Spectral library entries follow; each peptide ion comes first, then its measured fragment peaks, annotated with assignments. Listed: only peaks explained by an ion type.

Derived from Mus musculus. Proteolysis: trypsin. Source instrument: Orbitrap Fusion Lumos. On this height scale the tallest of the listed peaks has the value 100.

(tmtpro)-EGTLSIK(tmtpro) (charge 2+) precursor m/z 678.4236
305.21, 26 [intact tag]
359.19, 2 [internal GTLS]
406.26, 15 [a1]
434.26, 60 [b1]
451.32, 100 [y1]
491.28, 14 [b2]
564.33, 12 [a3]
564.40, 40 [y2]
574.31, 6 [b3-H2O]
592.33, 49 [b3]
633.43, 2 [y3-H2O]
651.44, 82 [y3]
687.40, 10 [b4-H2O]
705.41, 63 [b4]
746.51, 1 [y4-H2O]
764.45, 6 [a5]
764.52, 31 [y4]
774.43, 25 [b5-H2O]
792.44, 71 [b5]
847.56, 2 [y5-H2O]
865.57, 9 [y5]
877.53, 12 [a6]
887.51, 35 [b6-H2O]
904.57, 3 [y6-H2O]
905.52, 41 [b6]
922.59, 46 [y6]
Certainty: 0.99